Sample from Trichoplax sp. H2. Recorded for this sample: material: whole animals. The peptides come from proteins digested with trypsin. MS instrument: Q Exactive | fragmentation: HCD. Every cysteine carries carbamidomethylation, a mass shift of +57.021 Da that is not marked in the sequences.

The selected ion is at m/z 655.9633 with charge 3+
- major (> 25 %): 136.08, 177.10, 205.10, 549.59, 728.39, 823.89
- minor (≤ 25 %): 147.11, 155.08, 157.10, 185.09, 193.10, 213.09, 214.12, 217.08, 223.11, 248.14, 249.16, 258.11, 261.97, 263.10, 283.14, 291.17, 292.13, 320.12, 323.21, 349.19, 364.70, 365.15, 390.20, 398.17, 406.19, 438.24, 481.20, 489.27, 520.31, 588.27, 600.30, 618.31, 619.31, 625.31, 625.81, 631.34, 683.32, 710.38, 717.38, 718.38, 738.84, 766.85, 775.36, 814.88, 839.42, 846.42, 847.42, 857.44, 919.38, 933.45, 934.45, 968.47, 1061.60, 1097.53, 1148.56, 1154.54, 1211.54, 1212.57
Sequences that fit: {"GFDPGQDTYQEPPKDSGK": 0.99}
Formula: C85H124N22O32
Precursor error: -3.6 ppm
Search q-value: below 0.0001
Source protein: Aconitate hydratase, mitochondrial (TRIADDRAFT_35443, B3RMW1)
Neutral mass: 1964.868 Da
Residues whose order the peaks leave open: G1-F2, G5-D7, Y9-Q10, P13-K14, S16-G17
Peaks accounted for: 136.08 imm Y, 147.11 y1, 155.08 int. PG, 177.10 a2, 185.09 int. DP-CO, 205.10 b2, 213.09 int. DP, 217.08 int. DT, 258.11 int. QE, 263.10 int. FD, 283.14 int. PGQ, 291.17 y3, 292.13 a3, 320.12 b3, 323.21 int. PPK, 364.70 y7^2, 398.17 int. DPGQ, 406.19 y4, 438.24 int. PPKD, 549.59 y15^3, 625.31 y11^2, 631.34 y6, 710.38 y7-H2O, 728.39 y7, 766.85 y14-NH3^2, 775.36 y14^2, 814.88 y15-H2O^2, 823.89 y15^2, 839.42 y8-H2O, 857.44 y8, 968.47 y9-NH3, 1148.56 y10
Probably co-isolated: VGGYSEVEVNEK, 2+, precursor 655.32. Ions: 157.10 b2, 214.12 b3, 390.20 y3, 489.27 y4, 618.31 y5, 717.38 y6, 846.42 y7, 933.45 y8